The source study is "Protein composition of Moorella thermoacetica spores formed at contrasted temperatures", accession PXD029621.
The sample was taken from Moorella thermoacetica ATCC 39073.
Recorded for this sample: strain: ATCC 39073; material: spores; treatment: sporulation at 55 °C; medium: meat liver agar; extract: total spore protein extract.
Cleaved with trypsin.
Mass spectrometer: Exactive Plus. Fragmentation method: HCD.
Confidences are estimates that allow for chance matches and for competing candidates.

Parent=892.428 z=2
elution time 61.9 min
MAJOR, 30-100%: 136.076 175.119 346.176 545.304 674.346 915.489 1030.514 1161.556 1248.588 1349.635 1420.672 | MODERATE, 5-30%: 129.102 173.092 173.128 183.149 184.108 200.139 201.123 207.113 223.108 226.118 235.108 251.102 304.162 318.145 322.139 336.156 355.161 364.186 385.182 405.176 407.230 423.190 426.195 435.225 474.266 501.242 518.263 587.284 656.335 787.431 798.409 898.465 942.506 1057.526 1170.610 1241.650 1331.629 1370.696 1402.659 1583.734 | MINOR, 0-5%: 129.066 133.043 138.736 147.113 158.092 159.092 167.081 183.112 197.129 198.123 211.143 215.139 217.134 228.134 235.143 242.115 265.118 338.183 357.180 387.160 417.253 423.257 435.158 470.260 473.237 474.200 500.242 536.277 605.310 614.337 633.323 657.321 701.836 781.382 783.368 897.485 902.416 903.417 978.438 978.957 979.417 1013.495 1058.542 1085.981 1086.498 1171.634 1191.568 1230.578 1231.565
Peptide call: LSYATSMDQIEAGLER (near certain)
Modified residues: none; Calculated monoisotopic mass: 1782.8458 Da; Share of listed intensity explained: 75%; Bond coverage: 13 of 15; Observed mass: 1782.841 Da
Labelled peaks:
129.066  internal AG
136.076  Imm-Y
158.092  y1-NH3
173.092  internal AT
173.128  a2
175.119  y1
183.112  b2-H2O
201.123  b2
207.113  internal YA-CO
223.108  internal SY-CO
235.108  internal YA
251.102  internal SY
304.162  y2
318.145  internal YAT-H2O
322.139  internal SYA
336.156  internal YAT
346.176  b3-H2O
357.180  internal DQI
364.186  b3
407.230  a4
423.190  internal SYAT
435.158  internal TSMD
435.225  b4
474.266  y4
518.263  b5-H2O
545.304  y5
656.335  y6-H2O
657.321  y6-NH3
674.346  y6
701.836  y13-H2O++
783.368  y14-H2O++
787.431  y7
897.485  y8-H2O
898.465  y8-NH3
915.489  y8
979.417  b9-H2O
1013.495  y9-NH3
1030.514  y9
1161.556  y10
1230.578  y11-H2O
1231.565  y11-NH3
1248.588  y11
1331.629  y12-H2O
1349.635  y12
1402.659  y13-H2O
1420.672  y13
1583.734  y14